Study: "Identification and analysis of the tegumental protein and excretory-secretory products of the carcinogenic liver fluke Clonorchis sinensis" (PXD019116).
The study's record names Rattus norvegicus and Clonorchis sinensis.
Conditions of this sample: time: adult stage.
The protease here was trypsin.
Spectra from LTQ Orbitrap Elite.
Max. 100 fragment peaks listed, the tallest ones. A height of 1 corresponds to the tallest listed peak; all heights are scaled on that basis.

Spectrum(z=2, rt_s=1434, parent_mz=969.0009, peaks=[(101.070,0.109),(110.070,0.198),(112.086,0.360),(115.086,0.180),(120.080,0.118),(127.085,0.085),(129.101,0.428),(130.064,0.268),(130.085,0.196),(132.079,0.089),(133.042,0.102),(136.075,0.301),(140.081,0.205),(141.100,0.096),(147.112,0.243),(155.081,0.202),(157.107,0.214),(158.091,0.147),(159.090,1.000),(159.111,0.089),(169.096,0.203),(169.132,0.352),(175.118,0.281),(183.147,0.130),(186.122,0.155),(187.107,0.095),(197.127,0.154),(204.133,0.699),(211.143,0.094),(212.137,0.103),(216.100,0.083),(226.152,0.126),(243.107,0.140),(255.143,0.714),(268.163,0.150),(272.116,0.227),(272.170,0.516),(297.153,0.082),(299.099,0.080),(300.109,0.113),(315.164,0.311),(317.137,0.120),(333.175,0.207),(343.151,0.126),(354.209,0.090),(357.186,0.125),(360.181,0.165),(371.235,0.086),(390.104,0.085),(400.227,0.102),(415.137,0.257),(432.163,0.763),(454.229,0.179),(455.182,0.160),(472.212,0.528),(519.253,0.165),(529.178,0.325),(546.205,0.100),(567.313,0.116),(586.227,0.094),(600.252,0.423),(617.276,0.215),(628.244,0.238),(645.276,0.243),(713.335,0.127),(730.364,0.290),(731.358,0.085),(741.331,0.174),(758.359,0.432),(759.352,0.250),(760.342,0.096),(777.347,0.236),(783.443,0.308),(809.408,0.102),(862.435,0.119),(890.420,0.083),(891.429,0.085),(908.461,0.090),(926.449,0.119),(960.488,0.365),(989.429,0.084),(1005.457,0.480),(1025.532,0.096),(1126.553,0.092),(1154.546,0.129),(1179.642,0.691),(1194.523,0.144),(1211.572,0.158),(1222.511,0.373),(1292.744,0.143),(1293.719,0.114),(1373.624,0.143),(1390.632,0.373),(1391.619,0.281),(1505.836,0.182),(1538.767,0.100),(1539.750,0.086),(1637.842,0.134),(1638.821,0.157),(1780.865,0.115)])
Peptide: RC(cam)DNVIPAVEGIGGQVPR (high)
Elemental formula: C81H137N27O26S; Precursor error: -3.9 ppm; Matched intensity: 40%; Bonds covered: 11 of 17; Order taken from the database: R1-C2, P7-A8, V9-E10, I12-Q15
Fragment ions:
ion	m/z
immonium Q	101.070
immonium R-17	112.086
immonium C(cam)	133.042
y1-18	157.107
y1-17	158.091
y1	175.118
internal GGQ	243.107
y2-17	255.143
internal PAV	268.163
y2	272.170
b2-17	300.109
b2	317.137
y3-17	354.209
y3	371.235
internal C(cam)DN	390.104
b3-17	415.137
b3	432.163
internal PAVEG	454.229
b4-17	529.178
b4	546.205
internal PAVEGI	567.313
a5	617.276
b5-17	628.244
b5	645.276
a6	730.364
b6-17	741.331
b6	758.359
y8	783.443
b8	926.449
precursor-17^2	960.488
b10	1154.546
y12	1179.642
b11	1211.572
y13	1292.744
y15	1505.836